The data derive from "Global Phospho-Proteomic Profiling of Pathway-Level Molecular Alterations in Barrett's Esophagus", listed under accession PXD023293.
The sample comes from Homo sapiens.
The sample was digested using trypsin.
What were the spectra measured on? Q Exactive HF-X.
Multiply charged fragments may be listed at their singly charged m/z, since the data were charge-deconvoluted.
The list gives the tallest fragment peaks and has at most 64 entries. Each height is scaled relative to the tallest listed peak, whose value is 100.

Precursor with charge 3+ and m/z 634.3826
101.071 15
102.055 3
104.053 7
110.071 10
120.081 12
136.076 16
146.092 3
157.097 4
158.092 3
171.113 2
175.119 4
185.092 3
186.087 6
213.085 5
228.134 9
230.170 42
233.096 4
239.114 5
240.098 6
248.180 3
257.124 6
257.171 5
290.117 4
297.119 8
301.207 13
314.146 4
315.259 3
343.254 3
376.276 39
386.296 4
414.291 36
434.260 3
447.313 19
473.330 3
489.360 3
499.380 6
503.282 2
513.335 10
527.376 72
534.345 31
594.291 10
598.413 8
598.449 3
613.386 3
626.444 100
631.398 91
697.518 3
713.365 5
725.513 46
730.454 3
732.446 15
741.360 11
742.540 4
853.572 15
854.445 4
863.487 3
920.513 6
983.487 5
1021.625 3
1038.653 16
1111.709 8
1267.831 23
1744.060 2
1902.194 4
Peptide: [TMT6plex]-ALIVVQQGMTPSAK[TMT6plex]
Posterior probability: 0.99
Close rivals: -
Elemental formula: C79[13C]8H151N19[15N]2O23S | Theoretical neutral mass: 1900.1221 Da | Matched intensity: 76% | Backbone bonds with an ion: 13 of 13 | Source protein: DNA-directed RNA polymerases I, II, and III subunit RPABC1 (POLR2E, P19388) | Position in protein: 102-115
Fragment assignments:
* 101.071 = immonium Q
* 104.053 = immonium M
* 157.097 = internal PS-CO
* 158.092 = internal QG-CO
* 185.092 = internal PS
* 186.087 = internal QG
* 228.134 = internal VQ
* 230.170 = intact tag
* 233.096 = internal MT
* 257.124 = internal QQ
* 290.117 = internal GMT
* 301.207 = b1+
* 314.146 = internal QQG
* 376.276 = y1+
* 386.296 = a2+
* 414.291 = b2+
* 447.313 = y2+
* 499.380 = a3+
* 527.376 = b3+
* 534.345 = y3+
* 598.449 = a4+
* 613.386 = y4-H2O+
* 626.444 = b4+
* 631.398 = y4+
* 697.518 = a5+
* 725.513 = b5+
* 732.446 = y5+
* 853.572 = b6+
* 863.487 = y6+
* 920.513 = y7+
* 1021.625 = b8-NH3+
* 1038.653 = b8+